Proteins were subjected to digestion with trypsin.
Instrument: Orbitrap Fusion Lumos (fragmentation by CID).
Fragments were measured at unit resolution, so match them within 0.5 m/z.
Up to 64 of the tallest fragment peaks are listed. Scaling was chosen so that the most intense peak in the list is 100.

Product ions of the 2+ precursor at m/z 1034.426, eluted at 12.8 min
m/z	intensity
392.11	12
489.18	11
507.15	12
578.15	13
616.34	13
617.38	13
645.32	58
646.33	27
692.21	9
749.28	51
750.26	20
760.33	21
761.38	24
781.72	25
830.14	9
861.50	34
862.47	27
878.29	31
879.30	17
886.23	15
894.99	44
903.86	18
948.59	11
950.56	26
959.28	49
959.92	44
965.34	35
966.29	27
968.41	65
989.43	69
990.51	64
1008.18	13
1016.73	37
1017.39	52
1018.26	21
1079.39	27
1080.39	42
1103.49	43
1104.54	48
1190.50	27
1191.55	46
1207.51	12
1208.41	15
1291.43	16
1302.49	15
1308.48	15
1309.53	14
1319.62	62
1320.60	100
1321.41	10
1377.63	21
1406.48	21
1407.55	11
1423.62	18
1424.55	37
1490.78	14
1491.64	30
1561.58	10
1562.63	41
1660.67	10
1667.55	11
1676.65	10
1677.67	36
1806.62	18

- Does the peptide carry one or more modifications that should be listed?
  Yes, namely a TMT 6/10/11-plex tag on the N-terminus.

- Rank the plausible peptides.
  1. [TMT6plex]-GDSGVDTQNSEGNADEED: 0.99

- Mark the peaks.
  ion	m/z
y3	392.11
b3 or y4-H2O	489.18
y4	507.15
y5	578.15
a5	617.38
b5	645.32
b5+i	646.33
y6	692.21
y7	749.28
y7+i	750.26
b6	760.33
b7	861.50
y8	878.29
y8+i	879.30
y9	965.34
y9+i	966.29
b8	989.43
y10	1079.39
b9	1103.49
b10	1190.50
y11	1207.51
y12-NH3	1291.43
b11-NH3	1302.49
y12	1308.48
y12+i	1309.53
b11	1319.62
y13-NH3	1406.48
y13-NH3+i	1407.55
y13	1423.62
b13	1490.78
y15-H2O or b14	1561.58
y15-NH3	1562.63
b15	1676.65

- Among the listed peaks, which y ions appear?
  y3, y4, y5, y6, y7, y8, y9, y10, y11, y12 and y13.

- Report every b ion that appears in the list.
  b5, b6, b7, b8, b9, b10, b11, b13 and b15.